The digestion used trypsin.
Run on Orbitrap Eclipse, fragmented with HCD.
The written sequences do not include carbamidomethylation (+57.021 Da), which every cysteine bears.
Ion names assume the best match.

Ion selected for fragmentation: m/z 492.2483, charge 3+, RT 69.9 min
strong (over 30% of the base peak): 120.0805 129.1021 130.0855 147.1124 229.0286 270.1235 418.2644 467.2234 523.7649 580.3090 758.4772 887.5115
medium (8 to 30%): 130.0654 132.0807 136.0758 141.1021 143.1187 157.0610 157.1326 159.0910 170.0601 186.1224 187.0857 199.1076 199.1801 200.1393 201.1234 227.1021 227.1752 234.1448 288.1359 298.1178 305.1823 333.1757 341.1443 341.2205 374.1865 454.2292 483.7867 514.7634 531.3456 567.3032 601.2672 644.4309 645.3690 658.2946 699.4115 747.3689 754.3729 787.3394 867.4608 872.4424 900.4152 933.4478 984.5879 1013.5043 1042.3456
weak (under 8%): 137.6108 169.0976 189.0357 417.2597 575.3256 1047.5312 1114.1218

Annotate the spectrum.
147.1124 (y1); 333.1757 (y3); 747.3689 (y6); 374.1865 (y6 2+); 933.4478 (y7); 467.2234 (y7 2+); 523.7649 (y8 2+); 580.3090 (y9 2+); 1013.5043 (b7); 129.1021 (y1-H2O); 130.0855 (y1-NH3); 514.7634 (y8-H2O 2+); 298.1178 (b2-H2O); 867.4608 (b6-NH3); 288.1359 (a2); 601.2672 (WREE internal); 159.0910 (imm W)

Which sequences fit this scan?
1) EWLIWREEGEK (99%)

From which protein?
Protein TANC2 (TANC2, Q9HCD6), residues 769 to 779.

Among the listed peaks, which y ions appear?
y1, y3, y6, y7, y8 and y9.

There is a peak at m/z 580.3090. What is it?
The ion y9 2+ accounts for m/z 580.3090: the last 9 residues (LIWREEGEK), charge 2+.